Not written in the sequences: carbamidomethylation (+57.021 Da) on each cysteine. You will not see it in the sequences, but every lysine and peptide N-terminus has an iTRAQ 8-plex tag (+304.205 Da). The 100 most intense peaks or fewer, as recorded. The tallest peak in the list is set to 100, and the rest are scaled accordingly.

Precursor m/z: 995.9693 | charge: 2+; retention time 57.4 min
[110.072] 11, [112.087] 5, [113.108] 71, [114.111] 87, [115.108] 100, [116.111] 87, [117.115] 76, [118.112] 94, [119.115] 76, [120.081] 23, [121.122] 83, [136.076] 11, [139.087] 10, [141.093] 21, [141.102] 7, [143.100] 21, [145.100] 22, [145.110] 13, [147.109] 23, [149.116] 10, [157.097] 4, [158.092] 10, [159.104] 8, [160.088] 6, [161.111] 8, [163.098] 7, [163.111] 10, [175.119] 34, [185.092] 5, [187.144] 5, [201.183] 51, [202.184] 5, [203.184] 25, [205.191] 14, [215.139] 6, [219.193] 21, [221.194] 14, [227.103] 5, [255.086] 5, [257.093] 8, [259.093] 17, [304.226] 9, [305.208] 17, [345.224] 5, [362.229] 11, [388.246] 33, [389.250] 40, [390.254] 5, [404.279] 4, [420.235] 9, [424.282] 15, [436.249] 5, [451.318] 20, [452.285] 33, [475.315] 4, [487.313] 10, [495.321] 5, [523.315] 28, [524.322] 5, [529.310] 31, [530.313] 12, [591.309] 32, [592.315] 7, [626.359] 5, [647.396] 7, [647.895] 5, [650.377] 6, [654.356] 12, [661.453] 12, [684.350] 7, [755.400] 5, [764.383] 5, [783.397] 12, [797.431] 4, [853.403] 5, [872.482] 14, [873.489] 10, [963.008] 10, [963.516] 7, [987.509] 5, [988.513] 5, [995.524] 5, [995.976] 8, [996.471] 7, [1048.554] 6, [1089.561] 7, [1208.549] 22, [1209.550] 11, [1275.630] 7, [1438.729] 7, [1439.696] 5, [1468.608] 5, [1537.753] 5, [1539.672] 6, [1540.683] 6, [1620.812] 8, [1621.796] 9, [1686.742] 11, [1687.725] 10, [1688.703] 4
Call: FAMEPEEFDSDTLR [0.99]
PTMs: only the fixed ones; Elemental formula: C80[13C]7H131N20[15N]O30S; Explained intensity: 57%; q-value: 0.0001; Protein match: Protein disulfide-isomerase A4 (PDIA4, P13667); Protein positions: 486-499; Stretches of unproven order: P5-E7, F8-D9, S10-D11, T12-L13
Peak annotations:
112.087	immonium R-NH3
113.108	reporter ion
114.111	reporter ion
115.108	reporter ion
116.111	reporter ion
117.115	reporter ion
118.112	reporter ion
119.115	reporter ion
121.122	reporter ion
158.092	y1-NH3
175.119	y1
389.250	y3
390.254	y3 13C
424.282	a1
452.285	b1
495.321	a2
523.315	b2
524.322	b2 13C
591.309	y5
592.315	y5 13C
626.359	a3
654.356	b3
783.397	b4
853.403	y7
995.976	precursor^2
996.471	precursor^2 13C
1208.549	y10
1209.550	y10 13C
1468.608	y12
1539.672	y13
1540.683	y13 13C

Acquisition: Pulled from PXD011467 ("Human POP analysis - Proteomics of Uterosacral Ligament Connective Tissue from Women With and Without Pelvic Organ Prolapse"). The sample is from Homo sapiens. Sample details: material: uterosacral ligament connective tissue. Proteolytic enzyme: trypsin. The instrument was Q Exactive.